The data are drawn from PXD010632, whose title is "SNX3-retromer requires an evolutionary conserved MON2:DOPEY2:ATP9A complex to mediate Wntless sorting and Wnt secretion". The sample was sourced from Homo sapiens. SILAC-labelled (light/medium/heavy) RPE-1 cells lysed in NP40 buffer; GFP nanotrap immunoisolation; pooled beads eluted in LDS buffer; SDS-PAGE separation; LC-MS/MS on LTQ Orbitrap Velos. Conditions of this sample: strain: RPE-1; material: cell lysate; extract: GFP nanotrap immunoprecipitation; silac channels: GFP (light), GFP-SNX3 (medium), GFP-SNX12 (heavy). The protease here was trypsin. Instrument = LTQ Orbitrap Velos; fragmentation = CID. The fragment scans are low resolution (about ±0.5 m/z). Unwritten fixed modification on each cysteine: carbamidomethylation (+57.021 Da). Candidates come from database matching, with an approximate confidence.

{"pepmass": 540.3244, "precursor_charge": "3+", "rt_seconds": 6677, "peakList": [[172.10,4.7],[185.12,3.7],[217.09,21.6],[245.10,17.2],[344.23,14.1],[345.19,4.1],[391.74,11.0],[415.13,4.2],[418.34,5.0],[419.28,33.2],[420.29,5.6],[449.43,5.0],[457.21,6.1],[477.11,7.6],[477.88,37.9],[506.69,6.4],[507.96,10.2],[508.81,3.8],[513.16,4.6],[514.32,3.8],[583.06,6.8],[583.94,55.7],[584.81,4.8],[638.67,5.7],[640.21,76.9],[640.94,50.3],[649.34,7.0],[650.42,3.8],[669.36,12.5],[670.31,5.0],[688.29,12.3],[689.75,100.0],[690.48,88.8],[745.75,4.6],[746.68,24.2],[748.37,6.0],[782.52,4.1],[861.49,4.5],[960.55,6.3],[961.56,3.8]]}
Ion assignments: none made
Assignment: none found
Precursor neutral mass: 1617.951 Da